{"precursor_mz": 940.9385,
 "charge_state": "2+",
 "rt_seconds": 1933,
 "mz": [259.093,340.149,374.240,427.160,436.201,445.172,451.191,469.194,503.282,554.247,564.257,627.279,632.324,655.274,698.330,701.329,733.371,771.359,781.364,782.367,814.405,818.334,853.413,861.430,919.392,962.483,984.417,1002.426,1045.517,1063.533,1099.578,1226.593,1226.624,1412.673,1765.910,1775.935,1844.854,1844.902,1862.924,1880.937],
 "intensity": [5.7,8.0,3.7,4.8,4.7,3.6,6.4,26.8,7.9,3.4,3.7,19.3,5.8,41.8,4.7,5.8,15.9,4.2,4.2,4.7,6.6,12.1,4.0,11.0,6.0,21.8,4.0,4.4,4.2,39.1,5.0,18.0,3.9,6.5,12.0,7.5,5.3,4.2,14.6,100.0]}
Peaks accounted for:
| m/z | ion |
|---|---|
| 259.093 | EE internal |
| 340.149 | b3 |
| 374.240 | y3 |
| 427.160 | EEW-H2O internal |
| 445.172 | EEW internal |
| 469.194 | b4 |
| 503.282 | y4 |
| 627.279 | a5 |
| 632.324 | y5 |
| 655.274 | b5 |
| 698.330 | y11-NH3²⁺ |
| 733.371 | y6 |
| 771.359 | y12²⁺ |
| 818.334 | b6 |
| 861.430 | y7 |
| 919.392 | b7 |
| 962.483 | y8 |
| 1002.426 | b8-H2O |
| 1045.517 | y9-H2O |
| 1063.533 | y9 |
| 1226.593 | y10 |
| 1412.673 | y11 |
Peptide call: (-18.01)-EVEEWYTTQTEELNK - 0.75

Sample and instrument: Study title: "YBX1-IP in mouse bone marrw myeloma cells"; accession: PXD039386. The sample was prepared from Mus musculus. Experimental condition: material: bone marrow myeloma cells; treatment: immunoprecipitation with anti-YBX1 antibody; extract: YBX1 immunoprecipitate, in-gel trypsin digest. Digestion of the proteins employed trypsin. Setup: Q Exactive HF, CID.